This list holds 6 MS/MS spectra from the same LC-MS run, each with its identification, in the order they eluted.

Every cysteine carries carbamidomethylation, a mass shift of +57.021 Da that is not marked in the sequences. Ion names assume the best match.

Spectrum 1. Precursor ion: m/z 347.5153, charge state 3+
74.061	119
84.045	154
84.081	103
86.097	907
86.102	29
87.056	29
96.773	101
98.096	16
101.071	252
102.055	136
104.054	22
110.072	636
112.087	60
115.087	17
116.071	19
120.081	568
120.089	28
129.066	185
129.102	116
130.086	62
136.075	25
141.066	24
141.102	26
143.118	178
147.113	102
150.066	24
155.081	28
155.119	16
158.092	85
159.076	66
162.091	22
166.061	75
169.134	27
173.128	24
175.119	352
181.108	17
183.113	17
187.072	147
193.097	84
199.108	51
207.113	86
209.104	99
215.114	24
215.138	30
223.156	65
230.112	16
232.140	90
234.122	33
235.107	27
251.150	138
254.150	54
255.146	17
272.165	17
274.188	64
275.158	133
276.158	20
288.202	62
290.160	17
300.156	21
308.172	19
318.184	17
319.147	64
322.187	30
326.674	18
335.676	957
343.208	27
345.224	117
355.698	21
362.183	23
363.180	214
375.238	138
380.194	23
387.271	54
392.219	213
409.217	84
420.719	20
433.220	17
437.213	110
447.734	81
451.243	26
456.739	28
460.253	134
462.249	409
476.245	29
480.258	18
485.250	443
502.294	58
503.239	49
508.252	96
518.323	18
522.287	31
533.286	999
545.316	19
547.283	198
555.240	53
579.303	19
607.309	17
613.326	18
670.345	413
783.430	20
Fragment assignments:
- 175.119: y1 +R
- 232.140: y2 +G
- 363.180: y3 +M
- 462.249: y4 +V
- 533.286: y5 +A
- 670.345: y6 +H
- 335.676: y6^2
- 783.430: y7 +I
- 392.219: y7^2
- 456.739: y8^2 +E
- 485.250: y9^2 +G
- 129.066: b2 +AG
- 508.252: b5 +EIH
- 158.092: y1-NH3
- 215.114: y2-NH3
- 447.734: y8-H2O^2
- 476.245: y9-H2O^2
- 101.071: a2
- 230.112: a3
- 480.258: a5
- 159.076: internal GE-CO
- 181.108: internal HA-CO
- 187.072: internal GE
- 209.104: internal HA
- 223.156: internal IH-CO
- 251.150: internal IH
- 300.156: internal GEI
- 308.172: internal HAV
- 322.187: internal IHA
- 362.183: internal EIH-H2O
- 380.194: internal EIH
- 437.213: internal GEIH
- 84.045: imm(E-H2O)
- 86.097: imm(L/I)
- 102.055: imm(E)
- 104.054: imm(M)
- 110.072: imm(H)
- 112.087: imm(R-NH3)
Top candidate: AGEIHAVMGR
ID confidence: 0.99
Other possibilities: nothing close
Formula: C43H73N15O13S; Error: +0.7 ppm; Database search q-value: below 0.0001

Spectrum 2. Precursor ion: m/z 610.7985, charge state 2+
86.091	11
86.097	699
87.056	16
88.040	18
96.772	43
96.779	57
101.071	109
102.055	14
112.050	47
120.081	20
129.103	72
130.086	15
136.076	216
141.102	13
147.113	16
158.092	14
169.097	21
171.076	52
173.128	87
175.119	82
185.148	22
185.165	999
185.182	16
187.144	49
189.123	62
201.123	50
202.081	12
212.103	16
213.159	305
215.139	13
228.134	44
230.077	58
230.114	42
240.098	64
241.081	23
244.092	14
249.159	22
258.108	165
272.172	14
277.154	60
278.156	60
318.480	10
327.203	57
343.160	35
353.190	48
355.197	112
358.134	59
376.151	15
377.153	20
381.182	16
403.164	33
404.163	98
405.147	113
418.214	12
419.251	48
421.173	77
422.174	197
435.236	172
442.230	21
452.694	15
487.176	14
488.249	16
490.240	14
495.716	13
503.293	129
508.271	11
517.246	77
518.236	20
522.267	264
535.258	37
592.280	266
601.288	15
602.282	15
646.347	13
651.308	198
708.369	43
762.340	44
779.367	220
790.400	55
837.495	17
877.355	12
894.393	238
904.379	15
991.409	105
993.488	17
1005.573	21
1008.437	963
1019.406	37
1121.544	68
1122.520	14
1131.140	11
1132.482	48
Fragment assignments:
- 175.119: y1 +R
- 435.236: y3 +PY
- 522.267: y4 +S
- 651.308: y5 +E
- 779.367: y6 +Q
- 894.393: y7 +D
- 1008.437: y8 +N
- 213.159: b2 +VI
- 327.203: b3 +N
- 442.230: b4 +D
- 158.092: y1-NH3
- 762.340: y6-NH3
- 381.182: y6-H2O^2
- 991.409: y8-NH3
- 495.716: y8-H2O^2
- 185.165: a2
- 602.282: parent-NH3^2
- 202.081: internal ND-CO
- 228.134: internal IN
- 230.077: internal ND
- 230.114: internal QE-CO
- 240.098: internal QE-H2O
- 244.092: internal DQ
- 258.108: internal QE
- 343.160: internal IND
- 358.134: internal NDQ
- 487.176: internal NDQE
- 86.097: imm(L/I)
- 87.056: imm(N)
- 88.040: imm(D)
- 101.071: imm(Q)
- 102.055: imm(E)
- 136.076: imm(Y)
Top candidate: VINDQESPYR
ID confidence: 0.99
Other possibilities: nothing close
Formula: C52H81N15O19; Error: -0.7 ppm; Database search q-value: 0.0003

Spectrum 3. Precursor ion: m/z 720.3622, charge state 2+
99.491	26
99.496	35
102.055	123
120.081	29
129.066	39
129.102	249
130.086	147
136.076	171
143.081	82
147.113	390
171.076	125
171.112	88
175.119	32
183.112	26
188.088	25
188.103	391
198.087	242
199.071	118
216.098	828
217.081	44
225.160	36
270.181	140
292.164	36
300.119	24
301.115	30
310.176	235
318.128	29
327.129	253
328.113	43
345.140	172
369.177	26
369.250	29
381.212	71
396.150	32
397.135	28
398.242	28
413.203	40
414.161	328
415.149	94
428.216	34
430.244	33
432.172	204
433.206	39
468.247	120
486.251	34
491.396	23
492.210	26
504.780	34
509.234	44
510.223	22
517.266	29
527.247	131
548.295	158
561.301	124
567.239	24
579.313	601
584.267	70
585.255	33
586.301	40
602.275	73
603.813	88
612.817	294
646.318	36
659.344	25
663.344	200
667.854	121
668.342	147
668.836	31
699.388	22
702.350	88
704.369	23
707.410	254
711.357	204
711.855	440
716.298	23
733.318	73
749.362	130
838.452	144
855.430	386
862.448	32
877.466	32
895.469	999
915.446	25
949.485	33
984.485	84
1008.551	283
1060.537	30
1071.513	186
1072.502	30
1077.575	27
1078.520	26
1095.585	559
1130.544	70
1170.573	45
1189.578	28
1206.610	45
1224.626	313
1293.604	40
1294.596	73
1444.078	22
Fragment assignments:
- 147.113: y1 +K
- 310.176: y2 +Y
- 381.212: y3 +A
- 579.313: y5 +PT
- 707.410: y6 +K
- 838.452: y7 +M
- 895.469: y8 +G
- 1008.551: y9 +L
- 504.780: y9^2
- 1095.585: y10 +S
- 548.295: y10^2
- 1224.626: y11 +E
- 612.817: y11^2
- 663.344: y12^2 +T
- 216.098: b2 +NT
- 345.140: b3 +E
- 432.172: b4 +S
- 602.275: b6 +LG
- 733.318: b7 +M
- 1130.544: b11
- 1293.604: b12 +Y
- 129.102: y1-H2O
- 130.086: y1-NH3
- 292.164: y2-H2O
- 561.301: y5-H2O
- 877.466: y8-H2O
- 1077.575: y10-H2O
- 1206.610: y11-H2O
- 603.813: y11-H2O^2
- 198.087: b2-H2O
- 199.071: b2-NH3
- 327.129: b3-H2O
- 328.113: b3-NH3
- 414.161: b4-H2O
- 415.149: b4-NH3
- 527.247: b5-H2O
- 584.267: b6-H2O
- 585.255: b6-NH3
- 716.298: b7-NH3
- 188.103: a2
- 711.357: parent-H2O^2
- 711.855: parent-NH3^2
- 171.112: internal LG
- 217.081: internal ES
- 300.119: internal TES-H2O
- 318.128: internal TES
- 398.242: internal KPTA
- 430.244: internal LGMK
- 433.206: internal PTAY
- 102.055: imm(E)
- 136.076: imm(Y)
Top candidate: NTESLGMKPTAYK
ID confidence: 0.99
Other possibilities: nothing close
Formula: C62H102N16O21S; Error: -1.9 ppm; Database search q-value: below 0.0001

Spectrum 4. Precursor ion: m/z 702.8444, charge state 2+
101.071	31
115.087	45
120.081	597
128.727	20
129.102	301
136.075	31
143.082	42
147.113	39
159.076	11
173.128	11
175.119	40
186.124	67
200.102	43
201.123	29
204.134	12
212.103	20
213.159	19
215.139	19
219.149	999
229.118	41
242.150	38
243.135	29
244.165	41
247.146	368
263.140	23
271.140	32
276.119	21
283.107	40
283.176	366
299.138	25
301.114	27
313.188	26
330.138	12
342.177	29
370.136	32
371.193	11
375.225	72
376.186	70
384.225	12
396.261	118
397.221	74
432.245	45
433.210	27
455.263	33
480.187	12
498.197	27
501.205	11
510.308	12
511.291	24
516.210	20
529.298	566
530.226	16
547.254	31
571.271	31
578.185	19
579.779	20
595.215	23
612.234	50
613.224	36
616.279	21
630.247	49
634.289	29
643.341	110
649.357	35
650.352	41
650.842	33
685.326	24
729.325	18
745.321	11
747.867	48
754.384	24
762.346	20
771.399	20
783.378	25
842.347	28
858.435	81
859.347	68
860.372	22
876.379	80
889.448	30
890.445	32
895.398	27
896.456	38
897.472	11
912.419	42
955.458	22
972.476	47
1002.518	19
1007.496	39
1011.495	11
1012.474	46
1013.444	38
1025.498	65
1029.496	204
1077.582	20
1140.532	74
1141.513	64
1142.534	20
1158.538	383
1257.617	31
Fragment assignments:
- 375.225: y3 +KID
- 432.245: y4 +G
- 529.298: y5 +P
- 643.341: y6 +N
- 771.399: y7 +Q
- 858.435: y8 +S
- 972.476: y9 +N
- 1029.496: y10 +G
- 1257.617: y12 +VE
- 247.146: b2 +FV
- 376.186: b3 +E
- 433.210: b4 +G
- 547.254: b5 +N
- 634.289: b6 +S
- 762.346: b7 +Q
- 876.379: b8 +N
- 1158.538: b11 +PGK
- 579.779: b11^2
- 229.118: y2-H2O
- 511.291: y5-H2O
- 754.384: y7-NH3
- 955.458: y9-NH3
- 1011.495: y10-H2O
- 1012.474: y10-NH3
- 530.226: b5-NH3
- 616.279: b6-H2O
- 745.321: b7-NH3
- 859.347: b8-NH3
- 1013.444: b10-NH3
- 1140.532: b11-H2O
- 1141.513: b11-NH3
- 571.271: b11-NH3^2
- 219.149: a2
- 186.124: internal GK
- 212.103: internal NP
- 283.176: internal PGK
- 301.114: internal EGN
- 330.138: internal NSQ
- 396.261: internal PGKI
- 397.221: internal NPGK
- 101.071: imm(Q)
- 120.081: imm(F)
Top candidate: FVEGNSQNPGKID
ID confidence: 0.99
Other possibilities: nothing close
Formula: C60H93N17O22; Error: +4.4 ppm; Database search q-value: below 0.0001

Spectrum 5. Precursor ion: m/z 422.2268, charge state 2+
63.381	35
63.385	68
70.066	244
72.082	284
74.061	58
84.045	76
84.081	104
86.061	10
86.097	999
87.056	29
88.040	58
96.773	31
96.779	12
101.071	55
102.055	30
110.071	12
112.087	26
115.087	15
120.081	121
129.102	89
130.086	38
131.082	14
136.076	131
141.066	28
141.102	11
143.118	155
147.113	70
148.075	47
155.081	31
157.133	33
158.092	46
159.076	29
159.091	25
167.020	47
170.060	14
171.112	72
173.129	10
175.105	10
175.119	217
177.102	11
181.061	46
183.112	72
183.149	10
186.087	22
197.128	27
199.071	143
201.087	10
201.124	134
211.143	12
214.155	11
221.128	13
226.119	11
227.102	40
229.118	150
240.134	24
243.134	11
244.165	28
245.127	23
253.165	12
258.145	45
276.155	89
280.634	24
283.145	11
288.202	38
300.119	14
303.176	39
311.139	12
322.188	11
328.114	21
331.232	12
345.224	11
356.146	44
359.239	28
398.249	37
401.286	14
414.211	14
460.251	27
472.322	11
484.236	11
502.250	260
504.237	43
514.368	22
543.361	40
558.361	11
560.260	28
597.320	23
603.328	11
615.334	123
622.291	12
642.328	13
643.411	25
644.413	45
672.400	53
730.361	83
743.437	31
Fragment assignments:
- 147.113: y1 +K
- 276.155: y2 +E
- 502.250: y4 +PE
- 615.334: y5 +L
- 730.361: y6 +D
- 229.118: b2 +LD
- 129.102: y1-H2O
- 130.086: y1-NH3
- 258.145: y2-H2O
- 484.236: y4-H2O
- 597.320: y5-H2O
- 201.124: a2
- 183.149: internal LP-CO
- 211.143: internal LP
- 227.102: internal PE
- 356.146: internal PEE
- 70.066: imm(P)
- 84.045: imm(E-H2O)
- 84.081: imm(K-NH3)
- 86.097: imm(L/I)
- 88.040: imm(D)
- 102.055: imm(E)
Top candidate: LDLPEEK
ID confidence: 0.95
Other possibilities: nothing close
Formula: C37H62N8O14; Error: +0.6 ppm; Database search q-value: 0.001

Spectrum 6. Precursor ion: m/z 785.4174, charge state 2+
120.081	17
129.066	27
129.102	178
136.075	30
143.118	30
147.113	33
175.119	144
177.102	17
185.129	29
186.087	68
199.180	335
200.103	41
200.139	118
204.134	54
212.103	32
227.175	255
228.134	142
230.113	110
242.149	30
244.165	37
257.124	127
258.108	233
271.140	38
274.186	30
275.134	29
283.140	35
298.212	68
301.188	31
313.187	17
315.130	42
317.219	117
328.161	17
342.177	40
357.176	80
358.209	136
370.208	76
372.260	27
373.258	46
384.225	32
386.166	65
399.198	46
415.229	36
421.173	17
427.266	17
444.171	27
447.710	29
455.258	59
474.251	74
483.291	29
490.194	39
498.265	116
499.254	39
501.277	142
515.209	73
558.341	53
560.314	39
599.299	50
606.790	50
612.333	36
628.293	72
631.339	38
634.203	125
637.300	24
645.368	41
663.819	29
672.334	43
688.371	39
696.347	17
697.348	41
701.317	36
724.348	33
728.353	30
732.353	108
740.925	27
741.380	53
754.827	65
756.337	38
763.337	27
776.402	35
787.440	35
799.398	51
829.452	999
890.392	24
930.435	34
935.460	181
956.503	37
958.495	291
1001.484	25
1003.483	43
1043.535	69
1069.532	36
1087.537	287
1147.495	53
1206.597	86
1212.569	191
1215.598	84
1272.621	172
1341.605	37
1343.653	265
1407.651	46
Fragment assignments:
- 175.119: y1 +R
- 274.186: y2 +V
- 373.258: y3 +V
- 558.341: y5 +GQ
- 645.368: y6 +S
- 829.452: y8 +PS
- 415.229: y8^2
- 958.495: y9 +E
- 1087.537: y10 +E
- 1215.598: y11 +Q
- 1272.621: y12 +G
- 1343.653: y13 +A
- 672.334: y13^2
- 227.175: b2 +LI
- 298.212: b3 +A
- 483.291: b5 +GQ
- 612.333: b6 +E
- 741.380: b7 +E
- 599.299: y11-H2O^2
- 628.293: y12-NH3^2
- 663.819: y13-NH3^2
- 724.348: b7-NH3
- 199.180: a2
- 776.402: parent-H2O^2
- 129.066: internal AG
- 185.129: internal IA
- 186.087: internal GQ
- 200.139: internal QV-CO
- 228.134: internal QV
- 230.113: internal QE-CO
- 242.149: internal IAG
- 257.124: internal AGQ
- 258.108: internal QE
- 315.130: internal GQE
- 370.208: internal IAGQ
- 384.225: internal GQVV
- 386.166: internal AGQE
- 444.171: internal GQEE
Top candidate: LIAGQEEPSSGQVVR
ID confidence: 0.99
Other possibilities: nothing close
Formula: C66H112N20O24; Error: +2.8 ppm; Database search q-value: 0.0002

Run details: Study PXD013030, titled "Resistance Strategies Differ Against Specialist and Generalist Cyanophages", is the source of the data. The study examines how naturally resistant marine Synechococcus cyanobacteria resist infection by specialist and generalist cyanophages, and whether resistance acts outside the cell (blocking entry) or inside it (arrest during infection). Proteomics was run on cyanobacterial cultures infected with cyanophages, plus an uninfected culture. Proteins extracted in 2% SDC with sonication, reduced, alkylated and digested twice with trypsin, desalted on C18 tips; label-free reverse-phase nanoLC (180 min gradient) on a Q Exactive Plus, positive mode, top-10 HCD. Sample conditions: organism: Synechococcus; treatment: cyanophage infection. Proteins were cut into peptides with trypsin. The peptide ions were fragmented by HCD.